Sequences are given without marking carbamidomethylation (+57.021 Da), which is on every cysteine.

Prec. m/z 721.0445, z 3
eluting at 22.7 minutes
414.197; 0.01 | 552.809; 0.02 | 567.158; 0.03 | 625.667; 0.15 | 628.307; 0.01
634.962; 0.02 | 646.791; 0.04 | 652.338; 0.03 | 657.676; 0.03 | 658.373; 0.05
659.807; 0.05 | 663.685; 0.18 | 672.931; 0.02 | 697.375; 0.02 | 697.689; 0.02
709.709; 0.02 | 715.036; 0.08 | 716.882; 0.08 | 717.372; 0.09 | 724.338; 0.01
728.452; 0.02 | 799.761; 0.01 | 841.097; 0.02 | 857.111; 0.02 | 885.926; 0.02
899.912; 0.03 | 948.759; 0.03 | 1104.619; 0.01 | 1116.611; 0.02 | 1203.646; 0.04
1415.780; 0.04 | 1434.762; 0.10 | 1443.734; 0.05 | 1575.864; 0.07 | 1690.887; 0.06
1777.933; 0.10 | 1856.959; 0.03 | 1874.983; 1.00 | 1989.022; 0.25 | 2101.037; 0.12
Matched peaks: y(9) at 1104.619, y(9)++ at 552.809, y(13) at 1575.864, y(14) +D at 1690.887, y(15) +S at 1777.933, y(16) +P at 1874.983, y(16)+++ at 625.667, y(17) +N at 1989.022, y(16)-H2O at 1856.959, prec-H2O+++ at 715.036
Sequence: ATNPSDCVLVFNDVRLNVK, good, 90%
PTMs: only the fixed ones; Elemental formula: C93H153N27O30S; Monoisotopic mass: 2160.0997 Da; Share of listed intensity explained: 59%; Bonds covered: 6 of 18; From protein: Elicitin (ELI025, A0A0E4BYN6); Residues: 85-103; Order taken from the database: A1-T2, C7-V10, F11-K19

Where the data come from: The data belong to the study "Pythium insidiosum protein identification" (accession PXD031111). Sample origin: Pythium sp. PV So7. Protease for the digest: trypsin. Acquired on Bruker Daltonics micrOTOF series.